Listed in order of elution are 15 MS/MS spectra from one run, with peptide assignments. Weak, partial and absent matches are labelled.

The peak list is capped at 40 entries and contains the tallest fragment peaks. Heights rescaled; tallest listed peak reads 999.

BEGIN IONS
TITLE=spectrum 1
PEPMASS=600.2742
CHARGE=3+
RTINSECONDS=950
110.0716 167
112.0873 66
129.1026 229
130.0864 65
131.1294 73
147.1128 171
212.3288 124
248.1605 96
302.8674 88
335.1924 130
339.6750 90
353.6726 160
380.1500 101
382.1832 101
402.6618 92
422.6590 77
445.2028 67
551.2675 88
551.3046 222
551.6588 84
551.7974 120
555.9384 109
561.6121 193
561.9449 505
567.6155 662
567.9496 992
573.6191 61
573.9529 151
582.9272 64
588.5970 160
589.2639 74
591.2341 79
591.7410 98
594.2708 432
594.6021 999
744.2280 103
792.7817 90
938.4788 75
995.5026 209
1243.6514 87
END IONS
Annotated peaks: 147.1128 = y1 +K; 248.1605 = y2 +T; 335.1924 = y3 +S; 938.4788 = y10; 995.5026 = y11 +G; 402.6618 = b6²⁺; 129.1026 = y1-H2O; 130.0864 = y1-NH3; 353.6726 = b6-H3PO4²⁺; 382.1832 = b7-H3PO4²⁺; 422.6590 = b7-NH3²⁺; 567.6155 = precursor-H3PO4³⁺; 594.2708 = precursor-H2O³⁺; 594.6021 = precursor-NH3³⁺; 110.0716 = imm. H; 112.0873 = imm. R-NH3; 567.9496 = precursor-H3PO4³⁺+i
Candidate: QRSS[Phospho]QHGGSSTSLASTK (0.55) or QRS[Phospho]SQHGGSSTSLASTK (0.35)
Protein's organism: Homo sapiens
Observed mass: 1797.801 Da

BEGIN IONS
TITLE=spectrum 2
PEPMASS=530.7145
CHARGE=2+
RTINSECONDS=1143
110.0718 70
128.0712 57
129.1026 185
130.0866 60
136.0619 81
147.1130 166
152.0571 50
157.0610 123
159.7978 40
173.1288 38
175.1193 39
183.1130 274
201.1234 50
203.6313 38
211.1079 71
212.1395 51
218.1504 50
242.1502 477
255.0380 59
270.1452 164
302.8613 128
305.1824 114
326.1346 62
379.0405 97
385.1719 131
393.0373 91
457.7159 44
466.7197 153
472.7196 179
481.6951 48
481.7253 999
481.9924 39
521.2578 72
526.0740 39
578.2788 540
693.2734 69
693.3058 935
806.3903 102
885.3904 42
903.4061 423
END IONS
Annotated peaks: 147.1130 = y1 +K; 218.1504 = y2 +A; 305.1824 = y3 +S; 521.2578 = y5 +SE; 578.2788 = y6 +G; 693.3058 = y7 +D; 806.3903 = y8 +L; 255.0380 = b2 +SS[Phospho]; 129.1026 = y1-H2O; 130.0866 = y1-NH3; 201.1234 = y2-NH3; 157.0610 = b2-H3PO4; 270.1452 = b3-H3PO4; 385.1719 = b4-H3PO4; 481.7253 = precursor-H3PO4²⁺
Candidate: SS[Phospho]LDGSESAK (0.55) or S[Phospho]SLDGSESAK (0.45)
Protein's organism: Homo sapiens
Observed mass: 1059.414 Da

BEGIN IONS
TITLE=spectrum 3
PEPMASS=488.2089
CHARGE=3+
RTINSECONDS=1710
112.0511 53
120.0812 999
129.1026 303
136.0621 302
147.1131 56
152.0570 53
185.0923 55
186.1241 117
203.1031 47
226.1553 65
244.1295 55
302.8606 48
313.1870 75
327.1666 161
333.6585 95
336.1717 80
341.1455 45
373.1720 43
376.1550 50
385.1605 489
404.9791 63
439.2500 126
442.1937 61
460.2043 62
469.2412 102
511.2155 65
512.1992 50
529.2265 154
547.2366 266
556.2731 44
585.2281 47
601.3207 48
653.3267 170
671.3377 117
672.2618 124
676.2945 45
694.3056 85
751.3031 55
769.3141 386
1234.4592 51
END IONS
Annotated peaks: 203.1031 = y2 +PS; 585.2281 = y5 +KSS[Phospho]; 672.2618 = y6 +S; 769.3141 = y7 +P; 385.1605 = y7²⁺; 244.1295 = b2 +DK; 373.1720 = b3 +E; 460.2043 = b4 +S; 547.2366 = b5 +S; 694.3056 = b6 +F; 185.0923 = y2-H2O; 671.3377 = y7-H3PO4; 751.3031 = y7-H2O; 336.1717 = y7-H3PO4²⁺; 376.1550 = y7-H2O²⁺; 442.1937 = b4-H2O; 529.2265 = b5-H2O; 676.2945 = b6-H2O; 313.1870 = PSK internal; 120.0812 = imm. F
Candidate: DKESSFPSKSS[Phospho]PS (0.80) or DKESSFPSKS[Phospho]SPS (0.15)
Protein's organism: Homo sapiens
Observed mass: 1461.605 Da

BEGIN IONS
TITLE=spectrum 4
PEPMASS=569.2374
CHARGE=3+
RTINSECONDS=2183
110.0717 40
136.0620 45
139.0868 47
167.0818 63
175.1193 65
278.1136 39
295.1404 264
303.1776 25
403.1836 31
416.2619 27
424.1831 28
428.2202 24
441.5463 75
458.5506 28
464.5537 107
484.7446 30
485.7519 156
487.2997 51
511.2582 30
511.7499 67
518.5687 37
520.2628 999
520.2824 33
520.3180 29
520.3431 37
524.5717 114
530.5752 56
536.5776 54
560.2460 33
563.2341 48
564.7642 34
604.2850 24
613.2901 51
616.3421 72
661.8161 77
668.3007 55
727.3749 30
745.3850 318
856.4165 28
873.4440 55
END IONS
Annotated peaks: 175.1193 = y1 +R; 668.3007 = y6; 403.1836 = y7²⁺ +H; 564.7642 = y10²⁺ +HSV; 613.2901 = y11²⁺ +P; 661.8161 = y12²⁺ +P; 441.5463 = y12³⁺; 604.2850 = y11-H2O²⁺; 536.5776 = precursor-H3PO4³⁺; 563.2341 = precursor-H2O³⁺; 110.0717 = imm. H
Candidate: ESS[Phospho]PPHSVHSFSGDR (0.75) or ES[Phospho]SPPHSVHSFSGDR (0.15)
Observed mass: 1704.690 Da

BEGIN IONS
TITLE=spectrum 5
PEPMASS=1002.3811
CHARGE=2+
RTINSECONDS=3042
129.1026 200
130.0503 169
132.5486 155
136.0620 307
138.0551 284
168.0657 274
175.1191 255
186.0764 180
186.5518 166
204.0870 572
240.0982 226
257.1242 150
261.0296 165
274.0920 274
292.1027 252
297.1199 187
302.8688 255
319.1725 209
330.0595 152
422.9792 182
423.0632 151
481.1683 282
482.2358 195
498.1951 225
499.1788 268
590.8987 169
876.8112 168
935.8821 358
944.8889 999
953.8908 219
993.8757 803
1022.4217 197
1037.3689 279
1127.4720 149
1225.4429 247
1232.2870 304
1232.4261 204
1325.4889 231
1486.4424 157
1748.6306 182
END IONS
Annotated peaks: 175.1191 = y1 +R; 319.1725 = y3 +GS; 482.2358 = y4 +Y; 1325.4889 = y11; 257.1242 = b2 +QQ; 240.0982 = b2-NH3; 297.1199 = b3-NH3; 498.1951 = b5-H2O; 499.1788 = b5-NH3
Candidate: QQGSDYTSTS[Phospho]EEEYGSR (0.30) or QQGSDYTS[Phospho]TSEEEYGSR (0.25) or QQGSDYTST[Phospho]SEEEYGSR (0.20) or QQGSDYT[Phospho]STSEEEYGSR (0.05)
Protein's organism: Homo sapiens
Observed mass: 2002.748 Da

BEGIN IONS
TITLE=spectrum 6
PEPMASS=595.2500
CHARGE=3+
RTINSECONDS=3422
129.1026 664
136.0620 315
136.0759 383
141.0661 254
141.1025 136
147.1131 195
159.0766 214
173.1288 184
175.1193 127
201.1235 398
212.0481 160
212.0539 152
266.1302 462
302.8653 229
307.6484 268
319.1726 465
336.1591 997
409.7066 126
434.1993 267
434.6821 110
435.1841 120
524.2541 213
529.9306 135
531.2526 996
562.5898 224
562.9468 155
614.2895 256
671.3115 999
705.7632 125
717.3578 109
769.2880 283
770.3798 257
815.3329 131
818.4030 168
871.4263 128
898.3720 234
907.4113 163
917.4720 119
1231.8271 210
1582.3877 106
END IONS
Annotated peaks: 175.1193 = y1 +R; 319.1726 = y3 +SG; 434.1993 = y4 +D; 531.2526 = y5 +P; 266.1302 = y5²⁺; 769.2880 = y7 +GT[Phospho]; 434.6821 = y8²⁺ +V; 815.3329 = b6; 614.2895 = y6-H3PO4; 307.6484 = y6-H3PO4²⁺; 671.3115 = y7-H3PO4; 336.1591 = y7-H3PO4²⁺; 770.3798 = y8-H3PO4; 871.4263 = y9-H3PO4; 717.3578 = b6-H3PO4; 818.4030 = b7-H3PO4; 898.3720 = b7-H2O; 409.7066 = b7-H3PO4²⁺; 917.4720 = b8-H3PO4; 562.5898 = precursor-H3PO4³⁺; 173.1288 = TV-CO internal; 201.1235 = TV internal; 136.0759 = imm. Y; 435.1841 = y8²⁺+i
Candidate: YKNS[Phospho]LETVGT[Phospho]PDSGR (0.98)
Molecular formula: C68H112N20O32P2
Explained intensity: 70%
Protein's organism: Homo sapiens
Observed mass: 1782.728 Da

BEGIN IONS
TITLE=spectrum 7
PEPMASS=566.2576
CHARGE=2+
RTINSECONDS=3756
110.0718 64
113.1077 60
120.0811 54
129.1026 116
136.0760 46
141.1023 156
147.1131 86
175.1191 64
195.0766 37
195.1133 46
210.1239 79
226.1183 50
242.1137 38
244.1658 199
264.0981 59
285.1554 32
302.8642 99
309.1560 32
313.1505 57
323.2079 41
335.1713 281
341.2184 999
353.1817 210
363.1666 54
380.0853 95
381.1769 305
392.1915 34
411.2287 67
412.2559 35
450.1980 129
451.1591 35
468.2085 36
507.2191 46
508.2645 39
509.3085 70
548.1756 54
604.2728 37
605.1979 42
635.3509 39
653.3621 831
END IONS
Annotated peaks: 147.1131 = y1 +K; 244.1658 = y2 +P; 341.2184 = y3 +P; 412.2559 = y4 +A; 509.3085 = y5 +P; 653.3621 = y7 +SG; 380.0853 = b3 +[Gln->pyro-Glu]-QTS[Phospho]; 129.1026 = y1-H2O; 323.2079 = y3-H2O; 635.3509 = y7-H2O; 411.2287 = y9-H3PO4²⁺; 195.0766 = b2-H2O; 381.1769 = b4-H3PO4; 468.2085 = b5-H3PO4; 548.1756 = b5-H2O; 605.1979 = b6-H2O; 195.1133 = PP internal; 226.1183 = GPA internal; 242.1137 = SGP internal; 313.1505 = SGPA internal
Candidate: [Gln->pyro-Glu]-QTS[Phospho]VSGPAPPK (0.55) or [Gln->pyro-Glu]-QT[Phospho]SVSGPAPPK (0.40)
Protein's organism: Homo sapiens
Observed mass: 1130.501 Da

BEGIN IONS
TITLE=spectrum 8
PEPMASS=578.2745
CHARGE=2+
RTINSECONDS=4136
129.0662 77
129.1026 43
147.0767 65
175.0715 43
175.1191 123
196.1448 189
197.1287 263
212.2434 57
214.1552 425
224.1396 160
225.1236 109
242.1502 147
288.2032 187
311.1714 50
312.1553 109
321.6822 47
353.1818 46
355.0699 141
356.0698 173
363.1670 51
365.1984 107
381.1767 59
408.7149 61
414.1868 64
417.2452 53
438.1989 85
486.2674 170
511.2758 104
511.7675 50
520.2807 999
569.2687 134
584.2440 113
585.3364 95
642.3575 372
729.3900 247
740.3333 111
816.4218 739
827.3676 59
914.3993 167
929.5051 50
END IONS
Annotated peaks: 175.1191 = y1 +R; 288.2032 = y2 +I; 417.2452 = y3 +E; 584.2440 = y4 +S[Phospho]; 740.3333 = y6 +GV; 827.3676 = y7 +S; 414.1868 = y7²⁺; 914.3993 = y8 +S; 242.1502 = b2 +QL; 486.2674 = y4-H3PO4; 585.3364 = y5-H3PO4; 642.3575 = y6-H3PO4; 321.6822 = y6-H3PO4²⁺; 729.3900 = y7-H3PO4; 365.1984 = y7-H3PO4²⁺; 816.4218 = y8-H3PO4; 408.7149 = y8-H3PO4²⁺; 929.5051 = y9-H3PO4; 224.1396 = b2-H2O; 225.1236 = b2-NH3; 311.1714 = b3-H2O; 312.1553 = b3-NH3; 214.1552 = a2; 569.2687 = precursor-H2O²⁺; 147.0767 = SS-CO internal; 175.0715 = SS internal
Candidate: QLSSGVS[Phospho]EIR (0.99)
Molecular formula: C44H79N14O20P
Explained intensity: 63%
Protein's organism: Homo sapiens
Observed mass: 1154.534 Da

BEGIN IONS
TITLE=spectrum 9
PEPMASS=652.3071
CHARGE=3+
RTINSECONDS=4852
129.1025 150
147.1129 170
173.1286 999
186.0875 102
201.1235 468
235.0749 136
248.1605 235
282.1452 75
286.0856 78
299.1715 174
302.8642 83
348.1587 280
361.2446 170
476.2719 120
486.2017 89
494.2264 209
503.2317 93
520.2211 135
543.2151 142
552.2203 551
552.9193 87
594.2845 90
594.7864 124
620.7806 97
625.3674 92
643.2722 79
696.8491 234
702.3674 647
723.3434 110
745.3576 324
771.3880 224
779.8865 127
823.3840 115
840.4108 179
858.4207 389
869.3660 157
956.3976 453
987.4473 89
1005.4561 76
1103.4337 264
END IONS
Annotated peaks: 147.1129 = y1 +K; 696.8491 = y14²⁺; 552.9193 = y16³⁺ +PS[Phospho]; 186.0875 = b2 +QG; 299.1715 = b3 +L; 129.1025 = y1-H2O; 779.8865 = y16-H3PO4²⁺; 282.1452 = b3-NH3
Candidate: QGLPS[Phospho]PPGTPHSPSYAGPK (0.55) or something else (0.45)
Observed mass: 1953.899 Da

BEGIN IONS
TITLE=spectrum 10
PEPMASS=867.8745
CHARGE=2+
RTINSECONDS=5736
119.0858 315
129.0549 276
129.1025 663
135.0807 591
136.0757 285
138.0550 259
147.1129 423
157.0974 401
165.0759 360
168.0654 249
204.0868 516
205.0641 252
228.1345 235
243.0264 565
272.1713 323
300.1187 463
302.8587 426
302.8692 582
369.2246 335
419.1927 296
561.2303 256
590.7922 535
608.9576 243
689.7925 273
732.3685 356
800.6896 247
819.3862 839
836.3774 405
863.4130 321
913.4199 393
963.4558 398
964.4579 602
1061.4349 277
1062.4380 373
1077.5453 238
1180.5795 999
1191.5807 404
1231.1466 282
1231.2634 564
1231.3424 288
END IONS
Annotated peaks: 147.1129 = y1 +K; 1061.4349 = y9; 300.1187 = b3 +SPD; 561.2303 = b5 +FN; 129.1025 = y1-H2O; 963.4558 = y9-H3PO4; 157.0974 = a2
Candidate: SPDFNLTGSQS[Phospho]NM[Oxidation]LK (0.30) or SPDFNLTGS[Phospho]QSNM[Oxidation]LK (0.30) or SPDFNLT[Phospho]GSQSNM[Oxidation]LK (0.25)
Protein's organism: Homo sapiens
Observed mass: 1733.734 Da

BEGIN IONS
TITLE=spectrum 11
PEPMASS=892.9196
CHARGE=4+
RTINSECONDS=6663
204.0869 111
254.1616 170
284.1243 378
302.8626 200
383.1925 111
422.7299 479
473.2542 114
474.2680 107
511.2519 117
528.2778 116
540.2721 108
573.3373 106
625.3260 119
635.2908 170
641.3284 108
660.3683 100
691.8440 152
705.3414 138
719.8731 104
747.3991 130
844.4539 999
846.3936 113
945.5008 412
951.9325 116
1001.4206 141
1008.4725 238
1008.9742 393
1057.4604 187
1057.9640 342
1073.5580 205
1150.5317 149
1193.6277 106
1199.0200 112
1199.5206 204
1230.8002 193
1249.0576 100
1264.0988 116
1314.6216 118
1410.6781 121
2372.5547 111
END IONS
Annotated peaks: 474.2680 = y4; 573.3373 = y5 +V; 660.3683 = y6 +S; 747.3991 = y7 +S; 844.4539 = y8 +P; 422.7299 = y8²⁺; 945.5008 = y9 +T; 473.2542 = y9²⁺; 1073.5580 = y10 +Q; 254.1616 = b2 +RP; 540.2721 = b10²⁺; 625.3260 = b12²⁺ +IG; 705.3414 = b13²⁺ +C[Carbamidomethyl]; 1057.4604 = b19²⁺; 1199.0200 = b22²⁺ +PAD; 528.2778 = y10-H2O²⁺; 951.9325 = b18-H3PO4²⁺; 1008.4725 = b19-H3PO4²⁺; 284.1243 = PAD internal; 383.1925 = PADV internal; 511.2519 = PADVQ internal; 1008.9742 = b19-H3PO4²⁺+i; 1057.9640 = b19²⁺+i; 1199.5206 = b22²⁺+i
Candidate: RPPGVHNSAYIGC[Carbamidomethyl]PS[Phospho]DPDLPADVQTPSSVELGR (0.90)
Molecular formula: C149H235N44O54PS
Explained intensity: 72%
Protein's organism: Homo sapiens
Observed mass: 3567.649 Da

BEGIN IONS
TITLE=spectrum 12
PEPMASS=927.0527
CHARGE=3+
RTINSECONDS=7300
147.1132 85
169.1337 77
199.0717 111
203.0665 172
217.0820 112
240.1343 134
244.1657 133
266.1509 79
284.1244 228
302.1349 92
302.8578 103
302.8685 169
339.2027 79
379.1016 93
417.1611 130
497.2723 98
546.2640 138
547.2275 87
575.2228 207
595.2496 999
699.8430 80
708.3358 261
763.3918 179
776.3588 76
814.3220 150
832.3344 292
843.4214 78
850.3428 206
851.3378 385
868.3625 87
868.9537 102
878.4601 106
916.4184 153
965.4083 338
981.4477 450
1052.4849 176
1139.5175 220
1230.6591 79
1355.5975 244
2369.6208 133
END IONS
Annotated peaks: 147.1132 = y1 +K; 244.1657 = y2 +P; 595.2496 = y5 +PSS[Phospho]; 708.3358 = y6 +I; 868.3625 = y7 +C[Carbamidomethyl]; 981.4477 = y8 +L; 1052.4849 = y9 +A; 1139.5175 = y10 +S; 1355.5975 = y12 +SE; 776.3588 = y14²⁺ +PV; 965.4083 = y17²⁺ +PNS[Phospho]; 203.0665 = b2 +DS; 302.1349 = b3 +V; 417.1611 = b4 +D; 850.3428 = b9; 497.2723 = y5-H3PO4; 851.3378 = y7-NH3; 916.4184 = y17-H3PO4²⁺; 284.1244 = b3-H2O; 832.3344 = b9-H2O; 199.0717 = SE-H2O internal; 217.0820 = SE internal; 379.1016 = PNS[Phospho] internal; 575.2228 = PNS[Phospho]PV internal
Candidate: DSVDSGSTTPNS[Phospho]PVSESALC[Carbamidomethyl]IPSS[Phospho]PK (0.85) or DSVDSGSTTPNS[Phospho]PVSESALC[Carbamidomethyl]IPS[Phospho]SPK (0.15)
Molecular formula: C107H177N29O51P2S
Explained intensity: 75%
Protein's organism: Homo sapiens
Observed mass: 2778.136 Da

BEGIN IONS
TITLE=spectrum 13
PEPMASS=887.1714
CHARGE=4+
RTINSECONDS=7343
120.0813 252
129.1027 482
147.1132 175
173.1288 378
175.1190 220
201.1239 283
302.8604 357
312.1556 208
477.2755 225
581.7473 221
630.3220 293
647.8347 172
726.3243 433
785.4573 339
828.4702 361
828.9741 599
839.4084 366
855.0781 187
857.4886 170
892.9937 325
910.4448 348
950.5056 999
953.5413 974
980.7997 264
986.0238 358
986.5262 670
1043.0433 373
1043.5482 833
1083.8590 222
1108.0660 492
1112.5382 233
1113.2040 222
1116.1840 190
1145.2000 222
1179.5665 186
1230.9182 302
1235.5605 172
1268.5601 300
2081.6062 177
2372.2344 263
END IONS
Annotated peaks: 175.1190 = y1 +R; 630.3220 = y6; 953.5413 = y9 +PLI; 477.2755 = y9²⁺; 828.4702 = y16²⁺; 892.9937 = y17²⁺ +E; 950.5056 = y18²⁺ +D; 986.0238 = y19²⁺ +A; 1043.0433 = y20²⁺ +N; 201.1239 = b2 +IS; 312.1556 = b3-H2O; 173.1288 = a2; 828.9741 = y16²⁺+i; 986.5262 = y19²⁺+i; 1043.5482 = y20²⁺+i
Candidate: ISENY[Phospho]SDKSDIENADESSSSILKPLISPAAER (0.35) or ISENYS[Phospho]DKSDIENADESSSSILKPLISPAAER (0.25) or ISENYSDKS[Phospho]DIENADESSSSILKPLISPAAER (0.25)
Protein's organism: Homo sapiens
Observed mass: 3544.656 Da

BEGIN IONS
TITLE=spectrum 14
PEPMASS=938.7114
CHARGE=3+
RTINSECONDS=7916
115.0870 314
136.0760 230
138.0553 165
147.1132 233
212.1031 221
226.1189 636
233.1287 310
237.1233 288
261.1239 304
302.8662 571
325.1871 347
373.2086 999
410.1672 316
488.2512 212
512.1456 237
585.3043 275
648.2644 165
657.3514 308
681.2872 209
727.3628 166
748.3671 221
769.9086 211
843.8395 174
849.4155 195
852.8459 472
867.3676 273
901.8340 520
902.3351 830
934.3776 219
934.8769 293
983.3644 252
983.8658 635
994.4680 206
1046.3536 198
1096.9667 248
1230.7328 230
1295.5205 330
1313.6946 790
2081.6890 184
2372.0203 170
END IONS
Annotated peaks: 681.2872 = y5; 867.3676 = y6 +W; 1295.5205 = y10; 648.2644 = y10²⁺; 901.8340 = y14²⁺; 983.3644 = y15²⁺ +Y; 849.4155 = b7; 852.8459 = y14-H3PO4²⁺; 934.3776 = y15-H3PO4²⁺; 994.4680 = b8-H2O; 237.1233 = a2; 325.1871 = PNL internal; 488.2512 = YPNL internal; 585.3043 = PYPNL internal; 748.3671 = PYPNLY internal; 136.0760 = imm. Y; 902.3351 = y14²⁺+i; 934.8769 = y15-H3PO4²⁺+i
Candidate: YTPYPNLYPDQS[Phospho]PSEDWTM[Oxidation]EER (0.60) or something else (0.40)
Observed mass: 2813.112 Da

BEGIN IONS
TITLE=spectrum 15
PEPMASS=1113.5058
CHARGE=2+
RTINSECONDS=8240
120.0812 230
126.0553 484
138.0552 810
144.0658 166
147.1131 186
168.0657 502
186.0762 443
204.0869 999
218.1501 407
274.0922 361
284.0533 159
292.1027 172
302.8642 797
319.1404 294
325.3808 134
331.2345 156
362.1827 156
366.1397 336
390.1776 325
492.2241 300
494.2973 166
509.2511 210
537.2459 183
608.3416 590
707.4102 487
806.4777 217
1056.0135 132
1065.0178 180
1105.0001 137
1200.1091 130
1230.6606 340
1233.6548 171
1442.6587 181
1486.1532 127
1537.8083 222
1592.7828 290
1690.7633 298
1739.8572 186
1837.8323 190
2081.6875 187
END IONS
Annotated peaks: 147.1131 = y1 +K; 218.1501 = y2 +A; 331.2345 = y3 +I; 494.2973 = y4 +Y; 608.3416 = y5 +N; 707.4102 = y6 +V; 806.4777 = y7 +V; 319.1404 = b3 +FGN; 390.1776 = b4 +A; 537.2459 = b5 +F; 1442.6587 = y12-NH3; 362.1827 = a4; 509.2511 = a5; 1105.0001 = precursor-NH3²⁺; 120.0812 = imm. F
Candidate: FGNAFTEEDS[Phospho]ELVVNYIAK (0.85) or FGNAFT[Phospho]EEDSELVVNYIAK (0.15)
Molecular formula: C97H145N22O36P
Explained intensity: 33%
Protein's organism: Homo sapiens
Observed mass: 2224.997 Da

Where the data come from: The sample comes from Homo sapiens. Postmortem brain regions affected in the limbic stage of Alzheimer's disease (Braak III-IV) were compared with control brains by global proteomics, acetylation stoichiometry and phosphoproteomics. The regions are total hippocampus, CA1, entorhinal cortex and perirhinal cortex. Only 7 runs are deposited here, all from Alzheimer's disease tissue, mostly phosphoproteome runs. Conditions of this sample: material: brain tissue, entorhinal cortex; clinical group: Alzheimer's disease (Braak stage III-IV); extract: Fe(III)-IMAC phosphopeptide enrichment. The peptides come from proteins digested with trypsin. Mass spectrometer Q Exactive HF, fragmentation HCD.